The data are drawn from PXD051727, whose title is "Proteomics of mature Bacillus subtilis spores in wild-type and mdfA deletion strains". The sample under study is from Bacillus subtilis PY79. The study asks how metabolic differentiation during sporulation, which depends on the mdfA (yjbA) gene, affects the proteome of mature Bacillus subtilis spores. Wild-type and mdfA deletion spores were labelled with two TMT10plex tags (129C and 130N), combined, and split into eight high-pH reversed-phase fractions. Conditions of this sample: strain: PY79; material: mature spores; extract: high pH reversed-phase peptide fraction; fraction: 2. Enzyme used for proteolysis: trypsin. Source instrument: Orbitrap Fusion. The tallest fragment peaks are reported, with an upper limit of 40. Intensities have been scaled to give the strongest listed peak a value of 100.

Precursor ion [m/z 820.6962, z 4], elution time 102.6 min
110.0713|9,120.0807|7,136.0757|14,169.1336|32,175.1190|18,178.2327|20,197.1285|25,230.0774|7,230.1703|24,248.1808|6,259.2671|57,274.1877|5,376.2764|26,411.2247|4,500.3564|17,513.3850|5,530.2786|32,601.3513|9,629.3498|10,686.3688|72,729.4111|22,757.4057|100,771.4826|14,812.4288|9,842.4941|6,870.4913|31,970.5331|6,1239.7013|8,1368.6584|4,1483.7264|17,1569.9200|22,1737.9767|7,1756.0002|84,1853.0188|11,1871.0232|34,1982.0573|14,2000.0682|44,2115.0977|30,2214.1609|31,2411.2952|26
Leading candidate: [TMT6plex]-DANVGAIPVVDEDGETLVGIVTDRDLVLR
P(correct): 0.99
Competing matches: none
Molecular formula: C139[13C]4H240N37[15N]O49 | Calculated monoisotopic mass: 3278.7561 Da | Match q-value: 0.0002 | Protein match: Uncharacterized protein YlbB (ylbB, O34682) | Organism: Bacillus subtilis | Residues the ladder does not order: D1-N3, P8-V9, G14-D23, R24-D25, L26-L28
Peak annotations:
b6: 757.4057
y16: 1756.0002
b5: 686.3688
y18: 2000.0682
y17: 1871.0232
internal PV-CO: 169.1336
b3: 530.2786
y20: 2214.1609
b7: 870.4913
y19: 2115.0977
internal PV: 197.1285
whole tag: 230.1703
a6: 729.4111
y1: 175.1190
y4: 500.3564
y18-H2O: 1982.0573
y6: 771.4826
y17-H2O: 1853.0188
b4: 629.3498
a4: 601.3513
y11-NH3: 1239.7013
y16-H2O: 1737.9767
a7: 842.4941
y8-NH3: 970.5331
internal PVVD: 411.2247